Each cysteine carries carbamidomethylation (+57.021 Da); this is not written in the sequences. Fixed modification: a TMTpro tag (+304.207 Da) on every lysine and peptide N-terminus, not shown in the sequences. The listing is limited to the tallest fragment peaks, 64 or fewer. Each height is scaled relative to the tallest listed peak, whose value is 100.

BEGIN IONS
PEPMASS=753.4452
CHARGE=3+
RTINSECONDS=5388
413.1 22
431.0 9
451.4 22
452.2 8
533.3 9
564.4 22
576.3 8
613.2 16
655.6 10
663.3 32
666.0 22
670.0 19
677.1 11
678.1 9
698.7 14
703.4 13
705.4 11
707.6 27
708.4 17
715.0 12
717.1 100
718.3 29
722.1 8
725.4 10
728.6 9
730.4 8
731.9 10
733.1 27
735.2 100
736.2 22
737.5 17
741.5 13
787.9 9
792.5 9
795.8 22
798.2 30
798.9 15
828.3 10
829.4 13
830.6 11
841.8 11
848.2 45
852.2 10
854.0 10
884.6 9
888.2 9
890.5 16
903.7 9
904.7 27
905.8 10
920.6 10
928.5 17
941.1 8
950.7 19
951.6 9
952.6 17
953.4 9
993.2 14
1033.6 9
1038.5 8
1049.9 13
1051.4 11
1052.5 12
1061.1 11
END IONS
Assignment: SALPGVVHCLQEVLK
Confidence in the match: near certain, 99%
Modified residues: only the fixed ones; Elemental formula: C89[13C]14H174N22[15N]4O27S; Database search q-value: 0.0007; Organism: Homo sapiens
Ion assignments:
y1: 451.4
y1 13C: 452.2
b8++: 533.3
y2: 564.4
b3: 576.3
y3: 663.3
y8++: 666.0
b10++: 670.0
b5: 730.4
y4: 792.5
b6: 829.4
b13++: 848.2
b14++: 904.7
y5: 920.6
b7: 928.5
y6: 1033.6

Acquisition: Sampled organism(s): Homo sapiens. Recorded for this sample: material: retina (macular punch inferior to fovea); mixed in multiplex: post-mortem interval 12 h and 18 h, 7 donors; fraction: high pH fraction 90% acetonitrile. The peptides come from proteins digested with trypsin. Tandem mass spectra were obtained on Orbitrap Eclipse by means of CID fragmentation. Fragment masses are of low resolution, good to about 0.5 m/z.